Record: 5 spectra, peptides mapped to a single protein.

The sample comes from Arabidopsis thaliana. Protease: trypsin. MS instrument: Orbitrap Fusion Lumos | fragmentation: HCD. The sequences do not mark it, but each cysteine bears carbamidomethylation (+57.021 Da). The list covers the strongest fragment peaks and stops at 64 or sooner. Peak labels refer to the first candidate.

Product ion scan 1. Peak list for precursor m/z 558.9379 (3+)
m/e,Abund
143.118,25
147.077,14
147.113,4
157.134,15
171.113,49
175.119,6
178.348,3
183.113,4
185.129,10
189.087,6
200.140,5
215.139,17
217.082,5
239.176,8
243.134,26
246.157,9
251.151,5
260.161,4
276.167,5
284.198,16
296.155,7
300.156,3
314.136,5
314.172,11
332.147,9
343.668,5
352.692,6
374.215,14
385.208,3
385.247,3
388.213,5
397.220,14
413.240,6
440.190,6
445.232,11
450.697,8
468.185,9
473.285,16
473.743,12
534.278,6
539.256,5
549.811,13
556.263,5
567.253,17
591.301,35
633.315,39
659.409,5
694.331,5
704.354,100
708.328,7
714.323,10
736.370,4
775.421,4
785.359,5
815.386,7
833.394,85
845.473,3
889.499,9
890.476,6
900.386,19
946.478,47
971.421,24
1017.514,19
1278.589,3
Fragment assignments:
y(1): 147.077
y(2): 260.161
y(3): 397.220
y(4): 534.278
y(5): 591.301
y(5)^2+: 296.155
y(6)^2+: 352.692
y(7): 775.421
y(7)^2+: 388.213
b(2): 217.082
b(4): 468.185
b(5): 567.253
b(6): 714.323
b(7): 785.359
b(8): 900.386
b(8)^2+: 450.697
b(9): 971.421
b(12): 1278.589
b(13)^2+: 708.328
y(2)-NH3: 243.134
a(2): 189.087
a(4): 440.190
a(5): 539.256
internal DAI: 300.156
internal GHH: 332.147
internal IGHH: 445.232
Likeliest peptide: SENHVFADAIGHHIQ, very strong

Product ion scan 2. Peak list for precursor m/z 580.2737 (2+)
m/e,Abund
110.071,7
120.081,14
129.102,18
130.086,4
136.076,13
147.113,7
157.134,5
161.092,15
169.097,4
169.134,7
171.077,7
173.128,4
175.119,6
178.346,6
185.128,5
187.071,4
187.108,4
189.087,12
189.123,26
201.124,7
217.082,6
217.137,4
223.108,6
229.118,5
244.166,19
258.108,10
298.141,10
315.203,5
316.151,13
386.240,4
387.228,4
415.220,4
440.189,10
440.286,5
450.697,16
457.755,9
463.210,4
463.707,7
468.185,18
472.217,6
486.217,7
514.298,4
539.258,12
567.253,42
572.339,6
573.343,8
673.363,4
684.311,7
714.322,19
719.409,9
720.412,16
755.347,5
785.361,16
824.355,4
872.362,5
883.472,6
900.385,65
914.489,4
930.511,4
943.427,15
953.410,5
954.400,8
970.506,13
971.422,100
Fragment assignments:
y(2): 189.123
b(2): 217.082
b(4): 468.185
b(5): 567.253
b(6): 714.322
b(7): 785.361
b(8): 900.385
b(8)^2+: 450.697
b(9): 971.422
b(9)^2+: 486.217
b(9)-H2O: 953.410
b(9)-NH3: 954.400
a(2): 189.087
a(4): 440.189
a(5): 539.258
a(9): 943.427
internal AI-CO: 157.134
internal AI: 185.128
internal AD: 187.071
internal ADA: 258.108
imm(H): 110.071
imm(F): 120.081
Likeliest peptide: SENHVFADAIG, very strong

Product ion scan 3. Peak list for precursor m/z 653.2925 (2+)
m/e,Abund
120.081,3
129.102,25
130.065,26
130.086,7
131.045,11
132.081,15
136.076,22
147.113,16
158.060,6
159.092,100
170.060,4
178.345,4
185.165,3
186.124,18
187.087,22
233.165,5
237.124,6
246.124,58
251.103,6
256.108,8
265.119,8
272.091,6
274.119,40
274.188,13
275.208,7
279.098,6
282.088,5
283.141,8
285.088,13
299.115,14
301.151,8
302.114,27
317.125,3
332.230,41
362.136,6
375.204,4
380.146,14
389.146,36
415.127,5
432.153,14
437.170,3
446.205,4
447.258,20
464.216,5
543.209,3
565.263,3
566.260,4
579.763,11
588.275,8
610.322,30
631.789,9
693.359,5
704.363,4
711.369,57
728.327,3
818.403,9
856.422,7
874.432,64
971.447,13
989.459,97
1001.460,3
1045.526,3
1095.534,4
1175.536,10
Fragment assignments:
y(1): 147.113
y(2): 275.208
y(3): 332.230
y(4): 447.258
y(5): 610.322
y(6): 711.369
y(7): 874.432
y(8): 989.459
y(9): 1175.536
y(9)^2+: 588.275
b(1): 131.045
b(2): 317.125
b(3): 432.153
y(1)-H2O: 129.102
y(1)-NH3: 130.086
y(6)-H2O: 693.359
y(7)-H2O: 856.422
y(8)-H2O: 971.447
y(9)-NH3^2+: 579.763
b(2)-H2O: 299.115
internal GK: 186.124
internal YT-CO: 237.124
internal DY-CO: 251.103
internal YT: 265.119
internal WD-CO: 274.119
internal DY: 279.098
internal DGK: 301.151
internal WD: 302.114
internal DYT-H2O: 362.136
internal DYT: 380.146
internal TYDG: 437.170
internal YDGK: 464.216
internal DYTY: 543.209
imm(Y): 136.076
imm(W): 159.092
Likeliest peptide: [+43.0058]-SWDYTYDGKK, strong

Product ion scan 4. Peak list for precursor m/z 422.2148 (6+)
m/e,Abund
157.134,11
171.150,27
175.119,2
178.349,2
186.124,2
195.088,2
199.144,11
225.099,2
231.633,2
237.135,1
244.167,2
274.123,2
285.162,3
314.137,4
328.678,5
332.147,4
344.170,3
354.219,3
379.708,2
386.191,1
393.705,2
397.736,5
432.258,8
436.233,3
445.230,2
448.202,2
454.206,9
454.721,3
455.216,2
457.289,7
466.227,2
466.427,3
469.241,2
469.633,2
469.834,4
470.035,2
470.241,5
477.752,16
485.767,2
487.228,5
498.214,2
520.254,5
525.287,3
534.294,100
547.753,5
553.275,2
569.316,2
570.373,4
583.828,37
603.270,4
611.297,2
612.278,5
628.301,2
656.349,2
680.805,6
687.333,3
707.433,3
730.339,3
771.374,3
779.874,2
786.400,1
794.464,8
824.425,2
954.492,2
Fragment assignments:
y(1): 175.119
y(4): 432.258
y(5): 569.316
y(5)^2+: 285.162
y(6): 656.349
y(6)^2+: 328.678
y(7): 771.374
y(7)^2+: 386.191
y(8)^2+: 454.721
y(10)^2+: 547.753
y(11)^2+: 612.278
y(12)^2+: 680.805
y(12)^3+: 454.206
y(13)^2+: 730.339
y(13)^3+: 487.228
y(14)^2+: 779.874
y(14)^3+: 520.254
y(15)^3+: 553.275
b(8)^2+: 436.233
b(9)^2+: 485.767
y(11)-H2O^2+: 603.270
a(2): 157.134
internal GHH: 332.147
internal IGHH: 445.230
Likeliest peptide: AIGHHIQNVVVHEGEHDSHGSIR, very strong

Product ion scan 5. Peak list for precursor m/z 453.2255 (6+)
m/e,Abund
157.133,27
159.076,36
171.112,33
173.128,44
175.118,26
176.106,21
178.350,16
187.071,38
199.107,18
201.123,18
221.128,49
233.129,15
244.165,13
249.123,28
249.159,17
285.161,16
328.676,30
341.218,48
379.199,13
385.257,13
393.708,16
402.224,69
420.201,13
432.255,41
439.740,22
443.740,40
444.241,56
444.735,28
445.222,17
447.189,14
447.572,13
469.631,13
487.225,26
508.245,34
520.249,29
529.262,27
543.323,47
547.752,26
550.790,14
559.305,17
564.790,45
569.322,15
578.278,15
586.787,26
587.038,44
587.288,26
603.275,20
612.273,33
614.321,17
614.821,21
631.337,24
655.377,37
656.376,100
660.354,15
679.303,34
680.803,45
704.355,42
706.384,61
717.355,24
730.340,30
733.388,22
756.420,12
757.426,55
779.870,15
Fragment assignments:
y(1): 175.118
y(4): 432.255
y(5)^2+: 285.161
y(6)^2+: 328.676
y(10)^2+: 547.752
y(11)^2+: 612.273
y(12)^2+: 680.803
y(13)^2+: 730.340
y(13)^3+: 487.225
y(14)^2+: 779.870
y(14)^3+: 520.249
y(19)^3+: 717.355
b(2): 187.071
b(10)^2+: 529.262
a(2): 159.076
Likeliest peptide: ADAIGHHIQNVVVHEGEHDSHGSIR, very strong

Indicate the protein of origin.
AT4G23670 protein (At4g23670, Q9SUR0).

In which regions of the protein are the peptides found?
SENHVFADAIG (26-36), SENHVFADAIGHHIQ (26-40), ADAIGHHIQNVVVHEGEHDSHGSIR (32-56), AIGHHIQNVVVHEGEHDSHGSIR (34-56), SWDYTYDGKK (57-66).

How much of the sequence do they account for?
Coverage = 41/151 residues = 27%.